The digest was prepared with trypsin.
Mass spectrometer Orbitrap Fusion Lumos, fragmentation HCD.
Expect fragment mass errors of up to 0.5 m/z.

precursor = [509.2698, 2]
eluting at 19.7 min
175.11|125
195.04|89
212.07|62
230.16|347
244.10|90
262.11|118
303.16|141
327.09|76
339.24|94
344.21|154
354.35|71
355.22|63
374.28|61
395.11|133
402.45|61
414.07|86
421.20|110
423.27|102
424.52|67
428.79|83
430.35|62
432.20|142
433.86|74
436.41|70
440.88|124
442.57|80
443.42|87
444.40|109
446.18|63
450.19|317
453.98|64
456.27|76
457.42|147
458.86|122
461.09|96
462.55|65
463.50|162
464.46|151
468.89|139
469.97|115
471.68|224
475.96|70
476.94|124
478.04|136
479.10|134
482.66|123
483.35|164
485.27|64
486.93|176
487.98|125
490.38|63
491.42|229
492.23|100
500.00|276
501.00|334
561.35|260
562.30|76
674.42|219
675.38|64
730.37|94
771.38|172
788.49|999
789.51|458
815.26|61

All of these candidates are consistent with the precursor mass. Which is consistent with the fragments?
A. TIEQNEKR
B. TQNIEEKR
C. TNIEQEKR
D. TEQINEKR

Candidate B, TQNIEEKR.

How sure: 99%
Interpreted peaks: 175.11 = y1 | 212.07 = b2-H2O | 230.16 = b2 | 303.16 = y2 | 327.09 = b3-NH3 | 344.21 = b3 | 432.20 = y3 | 457.42 = b4 | 458.86 = y7^2 | 561.35 = y4 | 562.30 = y4 M+1 | 674.42 = y5 | 675.38 = y5 M+1 | 788.49 = y6 | 789.51 = y6 M+1